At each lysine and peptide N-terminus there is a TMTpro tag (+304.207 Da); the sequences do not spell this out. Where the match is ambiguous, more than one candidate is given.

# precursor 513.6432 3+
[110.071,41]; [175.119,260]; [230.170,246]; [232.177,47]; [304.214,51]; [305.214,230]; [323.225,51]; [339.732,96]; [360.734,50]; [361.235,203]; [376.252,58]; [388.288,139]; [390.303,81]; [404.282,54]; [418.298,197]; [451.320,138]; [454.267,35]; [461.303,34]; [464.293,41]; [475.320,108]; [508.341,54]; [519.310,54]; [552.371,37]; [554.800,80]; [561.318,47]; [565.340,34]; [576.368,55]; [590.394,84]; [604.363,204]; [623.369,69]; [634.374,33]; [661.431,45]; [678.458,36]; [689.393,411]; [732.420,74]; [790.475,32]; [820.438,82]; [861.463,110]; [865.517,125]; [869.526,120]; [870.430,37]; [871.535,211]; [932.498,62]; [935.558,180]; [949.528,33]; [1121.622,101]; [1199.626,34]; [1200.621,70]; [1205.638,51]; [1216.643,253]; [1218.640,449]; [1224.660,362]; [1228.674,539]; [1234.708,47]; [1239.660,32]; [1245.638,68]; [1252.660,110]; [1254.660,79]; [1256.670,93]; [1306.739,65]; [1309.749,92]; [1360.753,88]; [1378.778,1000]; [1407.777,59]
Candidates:
1. LGEQEAKR, firm, 99%
Modifications: only the fixed ones
Elemental formula: C54[13C]14H117N15[15N]4O20
Theoretical neutral mass: 1537.9073 Da
Precursor mass error: +0.3 ppm
Bond coverage: 7 of 7
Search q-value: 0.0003
Protein: Importin subunit alpha-5 (Kpna1, Q60960)
Location: 453-460
Measured neutral mass: 1537.908 Da
Stretches of unproven order: none
Fragment annotation:
- 175.119: y1+
- 304.214: y2++
- 305.214: cleaved tag
- 339.732: y3++
- 390.303: a1+
- 418.298: b1+
- 475.320: b2+
- 561.318: y7++
- 576.368: a3+
- 590.394: y2-NH3+
- 604.363: b3+
- 661.431: y3-NH3+
- 678.458: y3+
- 732.420: b4+
- 790.475: y4-NH3+
- 861.463: b5+
- 932.498: b6+
- 935.558: y5+
- 1121.622: y7+

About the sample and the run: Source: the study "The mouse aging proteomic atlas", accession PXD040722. The sample was prepared from Mus musculus. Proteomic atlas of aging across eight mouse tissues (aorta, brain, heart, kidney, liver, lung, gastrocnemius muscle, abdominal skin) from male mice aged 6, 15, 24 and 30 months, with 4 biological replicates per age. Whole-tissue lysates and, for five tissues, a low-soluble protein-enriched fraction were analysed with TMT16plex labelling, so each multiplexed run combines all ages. The sample: strain: C57BL/6J; genotype: wild type; mixed in run: ages 6, 15, 24 and 30 months. Proteins were cut into peptides with trypsin. Instrument | Orbitrap Fusion Lumos.